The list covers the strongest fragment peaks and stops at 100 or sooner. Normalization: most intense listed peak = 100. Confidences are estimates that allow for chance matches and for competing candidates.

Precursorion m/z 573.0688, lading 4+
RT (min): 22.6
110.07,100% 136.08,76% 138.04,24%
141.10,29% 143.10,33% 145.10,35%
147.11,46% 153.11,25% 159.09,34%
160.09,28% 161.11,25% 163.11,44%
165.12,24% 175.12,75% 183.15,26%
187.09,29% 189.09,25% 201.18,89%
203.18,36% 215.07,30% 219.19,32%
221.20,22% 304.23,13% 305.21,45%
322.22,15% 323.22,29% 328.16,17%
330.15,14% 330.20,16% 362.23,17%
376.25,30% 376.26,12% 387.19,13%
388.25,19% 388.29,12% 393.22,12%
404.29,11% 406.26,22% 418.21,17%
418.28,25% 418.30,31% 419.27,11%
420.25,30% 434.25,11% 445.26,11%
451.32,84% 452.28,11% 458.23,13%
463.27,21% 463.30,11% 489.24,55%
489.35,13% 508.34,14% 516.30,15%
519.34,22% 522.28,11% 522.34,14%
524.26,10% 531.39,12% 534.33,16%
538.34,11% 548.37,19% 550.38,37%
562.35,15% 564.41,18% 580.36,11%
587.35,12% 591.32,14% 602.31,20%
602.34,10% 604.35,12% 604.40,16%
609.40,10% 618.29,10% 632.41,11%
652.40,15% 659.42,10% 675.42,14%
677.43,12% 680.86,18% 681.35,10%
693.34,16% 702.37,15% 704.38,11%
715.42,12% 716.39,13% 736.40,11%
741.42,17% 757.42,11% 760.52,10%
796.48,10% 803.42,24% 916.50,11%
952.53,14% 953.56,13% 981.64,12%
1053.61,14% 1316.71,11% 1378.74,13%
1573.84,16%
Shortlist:
  [iTRAQ8plex]-TITGFQTHSTPVLLAAGDR - 99%
Chemical formula: C94[13C]7H165N28[15N]O31 | Share of listed intensity explained: 20% | Cleavages seen: 10 of 18 | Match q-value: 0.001 | Measured neutral mass: 2288.246 Da
Peaks accounted for:
175.12,y1
418.21,y4
489.24,y5
602.31,y6
715.42,y7
406.26,b1
519.34,b2
677.43,b4
952.53,b6
1378.74,b10
796.48,y8-18
680.86,b10-18^2+
681.35,b10-17^2+
110.07,imm H
305.21,tag ion

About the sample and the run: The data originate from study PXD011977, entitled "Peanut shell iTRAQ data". Taxon: Arachis hypogaea. Sample conditions: run type: fraction series; material: shell; extract: high-pH reversed-phase peptide fraction; itraq channels: mixed treatment conditions. Digestion of the proteins employed trypsin. Instrument for these spectra: TripleTOF 5600.